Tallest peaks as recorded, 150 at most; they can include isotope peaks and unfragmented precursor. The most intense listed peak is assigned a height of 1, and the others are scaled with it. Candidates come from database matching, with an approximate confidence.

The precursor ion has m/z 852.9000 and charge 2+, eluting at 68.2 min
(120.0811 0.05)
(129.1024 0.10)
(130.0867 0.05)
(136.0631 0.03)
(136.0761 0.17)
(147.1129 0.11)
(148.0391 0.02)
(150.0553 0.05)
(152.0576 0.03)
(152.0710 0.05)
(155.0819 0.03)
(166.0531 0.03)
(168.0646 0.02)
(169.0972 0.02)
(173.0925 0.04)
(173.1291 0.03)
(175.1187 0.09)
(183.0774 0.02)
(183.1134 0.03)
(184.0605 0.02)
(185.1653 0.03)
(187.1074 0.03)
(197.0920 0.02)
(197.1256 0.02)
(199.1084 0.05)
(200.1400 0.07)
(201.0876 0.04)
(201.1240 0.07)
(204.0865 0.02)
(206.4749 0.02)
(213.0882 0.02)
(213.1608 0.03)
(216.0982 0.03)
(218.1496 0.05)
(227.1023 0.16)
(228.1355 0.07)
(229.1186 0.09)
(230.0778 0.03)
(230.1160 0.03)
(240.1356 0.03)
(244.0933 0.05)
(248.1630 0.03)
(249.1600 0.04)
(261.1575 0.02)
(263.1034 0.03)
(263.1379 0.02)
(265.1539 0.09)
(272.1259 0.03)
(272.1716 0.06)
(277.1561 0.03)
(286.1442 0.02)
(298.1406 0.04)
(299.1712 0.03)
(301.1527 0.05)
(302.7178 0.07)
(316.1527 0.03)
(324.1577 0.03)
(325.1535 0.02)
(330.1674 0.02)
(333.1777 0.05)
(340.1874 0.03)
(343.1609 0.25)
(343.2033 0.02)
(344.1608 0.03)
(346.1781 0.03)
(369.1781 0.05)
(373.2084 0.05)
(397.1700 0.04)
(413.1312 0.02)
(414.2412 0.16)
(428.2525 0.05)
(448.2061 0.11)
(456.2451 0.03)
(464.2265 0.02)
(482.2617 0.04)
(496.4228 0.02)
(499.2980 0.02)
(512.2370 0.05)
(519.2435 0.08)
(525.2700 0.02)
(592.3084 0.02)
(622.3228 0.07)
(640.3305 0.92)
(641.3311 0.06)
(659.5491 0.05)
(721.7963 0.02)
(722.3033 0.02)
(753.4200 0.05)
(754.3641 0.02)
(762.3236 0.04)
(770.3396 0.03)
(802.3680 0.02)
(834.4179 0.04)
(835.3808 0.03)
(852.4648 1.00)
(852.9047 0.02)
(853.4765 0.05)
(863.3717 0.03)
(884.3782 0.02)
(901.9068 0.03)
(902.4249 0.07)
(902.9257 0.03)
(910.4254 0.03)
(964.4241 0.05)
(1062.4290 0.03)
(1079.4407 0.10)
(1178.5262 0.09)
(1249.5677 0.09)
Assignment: LDNLAVDTTNEAN[Deamidated]DAK [99%]
Mods: deamidation on N13 | Calculated mass: 1703.7850 Da | Error: +0.3 ppm | Matched intensity: 24% | From protein: CSD domain-containing protein (cey-4, G5EDV3) | Species: Caenorhabditis elegans | Precursor neutral mass: 1703.785 Da | Stretches of unproven order: L1-D2, N10-E11
Interpreted peaks: y1-H2O 129.1024; y1-NH3 130.0867; y1 147.1129; y2-H2O 200.1400; a2 201.1240; y2 218.1496; b2 229.1186; int(NLA) 299.1712; y3-NH3 316.1527; b3-H2O 325.1535; y3 333.1777; b3 343.1609; b3 isotope 344.1608; a4 428.2525; y4 448.2061; b4 456.2451; y5 519.2435; y7 762.3236; p++ 852.9047; y8 863.3717; y9 964.4241; y10-NH3 1062.4290; y10 1079.4407; y11 1178.5262; y12 1249.5677

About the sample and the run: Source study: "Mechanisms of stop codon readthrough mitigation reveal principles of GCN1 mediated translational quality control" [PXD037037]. Organisms in this study: Caenorhabditis elegans and Homo sapiens. Enzyme: trypsin. The instrument was Q Exactive HF, and the fragmentation method was HCD.